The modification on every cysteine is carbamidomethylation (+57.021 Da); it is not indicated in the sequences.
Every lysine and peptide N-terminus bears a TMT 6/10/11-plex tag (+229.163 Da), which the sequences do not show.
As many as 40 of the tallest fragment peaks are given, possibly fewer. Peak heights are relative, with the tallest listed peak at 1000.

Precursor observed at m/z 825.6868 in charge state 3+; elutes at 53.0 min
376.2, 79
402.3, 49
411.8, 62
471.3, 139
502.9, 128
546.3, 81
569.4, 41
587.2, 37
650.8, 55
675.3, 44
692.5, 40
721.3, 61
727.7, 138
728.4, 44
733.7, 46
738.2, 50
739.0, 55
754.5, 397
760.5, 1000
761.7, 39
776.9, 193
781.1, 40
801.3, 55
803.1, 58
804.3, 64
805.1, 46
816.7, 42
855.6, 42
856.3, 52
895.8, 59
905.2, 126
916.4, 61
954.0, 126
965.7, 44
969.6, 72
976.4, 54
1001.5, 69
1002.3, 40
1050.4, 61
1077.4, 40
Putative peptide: GDS[Phospho]PRS[Phospho]IS[Phospho]ETGDEEGLK
Confidence: very likely
Lower-ranked matches: GDS[Phospho]PRS[Phospho]ISET[Phospho]GDEEGLK (long shot)
Theoretical neutral mass: 2474.0422 Da; Error: -1.5 ppm; Cleavages seen: 8 of 16; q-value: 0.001; Protein match: Bromodomain and PHD finger-containing protein 3 (BRPF3, Q9ULD4); Location: 398-414; Organism: Homo sapiens; Neutral mass: 2474.039 Da; Residues the ladder does not order: G1-D2, P4-R5, S6-E9, G11-E13, G15-L16
What each peak is, taking the likeliest candidate: 376.2 y1, 402.3 b2, 411.8 b5++, 471.3 b3-H3PO4 or y2-H2O, 502.9 b7-H3PO4++, 546.3 y3, 650.8 b9-H3PO4++, 675.3 y4, 905.2 y13++ or y14-H3PO4++, 916.4 b14-H3PO4++, 954.0 y14++, 976.4 y7, 1001.5 b16-H3PO4++, 1050.4 b16++, 1077.4 y8

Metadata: The specimen is from Homo sapiens. The sample: strain: HEK293T; material: cells; extract: phosphopeptide enrichment (Fe-NTA); fraction: 1. The enzyme used for digestion was trypsin. Mass spectrometer Orbitrap Fusion Lumos, fragmentation CID. Fragment masses are of low resolution, good to about 0.5 m/z.